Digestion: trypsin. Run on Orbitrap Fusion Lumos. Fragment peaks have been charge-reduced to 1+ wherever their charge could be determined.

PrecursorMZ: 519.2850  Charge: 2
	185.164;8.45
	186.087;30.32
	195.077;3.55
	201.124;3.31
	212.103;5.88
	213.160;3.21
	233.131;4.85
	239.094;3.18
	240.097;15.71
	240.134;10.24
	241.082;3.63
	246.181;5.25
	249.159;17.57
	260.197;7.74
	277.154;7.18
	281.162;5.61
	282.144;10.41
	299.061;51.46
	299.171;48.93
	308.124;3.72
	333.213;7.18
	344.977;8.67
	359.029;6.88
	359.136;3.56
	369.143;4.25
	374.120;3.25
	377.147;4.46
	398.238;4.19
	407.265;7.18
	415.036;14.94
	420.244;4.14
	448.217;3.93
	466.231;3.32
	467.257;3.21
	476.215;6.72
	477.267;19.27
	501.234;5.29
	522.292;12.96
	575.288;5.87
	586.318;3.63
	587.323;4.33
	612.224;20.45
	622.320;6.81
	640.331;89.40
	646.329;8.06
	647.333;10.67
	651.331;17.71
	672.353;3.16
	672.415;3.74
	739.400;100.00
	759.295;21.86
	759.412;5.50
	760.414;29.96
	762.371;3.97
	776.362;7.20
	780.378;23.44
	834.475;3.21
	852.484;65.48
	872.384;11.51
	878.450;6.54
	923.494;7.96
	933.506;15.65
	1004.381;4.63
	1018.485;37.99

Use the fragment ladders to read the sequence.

The precursor ion (m/z 519.2850, charge 2+) has a neutral mass of 1036.555 Da.

Reading the y ions from the C-terminus, with water plus a proton (19.018) as the start:
y2 246.181: +227.163 = a gap, perhaps K + V
y3 333.213: +87.032 = S
y4 420.244: +87.031 = S
y5 477.267: +57.023 = G
y6 640.331: +163.064 = Y
y7 739.400: +99.069 = V
y8 852.484: +113.084 = L/I
Interval from the last y ion to the full peptide (MH+): 185.08 = a gap, perhaps A + N, or G + Q

b ions read from the N-terminal end; the starting point is a proton (1.007):
b2 186.087: +185.080 = a gap, perhaps A + N, or G + Q
b3 299.171: +113.084 = L/I
b4 398.238: +99.067 = V

These singly charged ions give only part of the sequence: [185.080]LVYGSS[227.163]. Each L may be isoleucine.

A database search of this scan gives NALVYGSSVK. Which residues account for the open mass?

NA accounts for the 185.080 gap (calc. 185.080).
VK accounts for the 227.163 gap (calc. 227.163).
The peptide's calculated mass is 1036.555 Da.

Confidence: 0.99
Assigned peaks: 185.164 is int. LV-CO; 186.087 is b2; 213.160 is int. LV; 246.181 is y2; 281.162 is b3-H2O; 282.144 is b3-NH3; 299.171 is b3; 308.124 is int. YGS; 333.213 is y3; 398.238 is b4; 420.244 is y4; 477.267 is y5; 622.320 is y6-H2O; 640.331 is y6; 739.400 is y7; 834.475 is y8-H2O; 852.484 is y8